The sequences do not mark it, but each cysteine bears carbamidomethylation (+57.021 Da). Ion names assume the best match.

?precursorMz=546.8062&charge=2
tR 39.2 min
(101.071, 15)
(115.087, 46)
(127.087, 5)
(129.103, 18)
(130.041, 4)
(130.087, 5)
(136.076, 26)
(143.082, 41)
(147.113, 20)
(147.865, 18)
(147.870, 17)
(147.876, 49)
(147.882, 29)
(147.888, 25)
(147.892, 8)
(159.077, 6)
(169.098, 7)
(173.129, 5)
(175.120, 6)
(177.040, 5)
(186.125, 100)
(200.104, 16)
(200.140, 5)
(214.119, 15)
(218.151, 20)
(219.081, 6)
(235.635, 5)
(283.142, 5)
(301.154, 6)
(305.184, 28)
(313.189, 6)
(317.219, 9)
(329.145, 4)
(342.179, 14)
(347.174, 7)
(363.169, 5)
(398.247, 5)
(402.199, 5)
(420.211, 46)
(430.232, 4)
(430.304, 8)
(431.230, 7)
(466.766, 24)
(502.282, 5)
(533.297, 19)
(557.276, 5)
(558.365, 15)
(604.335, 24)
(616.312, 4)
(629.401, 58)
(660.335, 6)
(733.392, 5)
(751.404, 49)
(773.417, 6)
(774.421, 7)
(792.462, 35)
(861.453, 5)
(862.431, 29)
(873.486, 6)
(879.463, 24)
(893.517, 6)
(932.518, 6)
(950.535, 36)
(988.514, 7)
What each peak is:
y1 +K	147.113
y2 +A	218.151
y3 +V	317.219
y4 +L	430.304
y5 +Q	558.365
y6 +A	629.401
y7 +Y	792.462
y8 +T	893.517
y9 +G	950.535
b2 +AA	143.082
b3 +G	200.104
b4 +T	301.154
y1-H2O	129.103
y1-NH3	130.087
y2-H2O	200.140
y9-H2O	932.518
y9-H2O²⁺	466.766
y10-H2O²⁺	502.282
b4-H2O	283.142
a2	115.087
AQL internal	313.189
YAQ internal	363.169
immonium Q	101.071
immonium Y	136.076
ID: AAGTYAQLVAK
How sure: almost certain
Modified residues: none | Elemental formula: C49H81N13O15 | Calculated mass: 1091.5975 Da | Error: +0.3 ppm | Matched intensity: 41% | Backbone bonds with an ion: 9 of 10 | Protein match: Large ribosomal subunit protein uL2 (rplB, Q72CH7) | Position in protein: 157-167 | Measured neutral mass: 1091.598 Da | Residues the ladder does not order: none

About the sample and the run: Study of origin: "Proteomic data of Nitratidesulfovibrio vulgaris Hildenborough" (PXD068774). Sample species: Nitratidesulfovibrio vulgaris str. Hildenborough. Recorded for this sample: strain: Hildenborough DSM 644; material: whole cell pellet; treatment: no sulfamethoxazole; dose: 0 µM; medium: hydrogen, acetate, sulfate; time: day 31, late stationary phase; extract: tryptic digest of crude extract. Proteins were digested with trypsin. Precursors were fragmented using HCD; instrument: Orbitrap Fusion.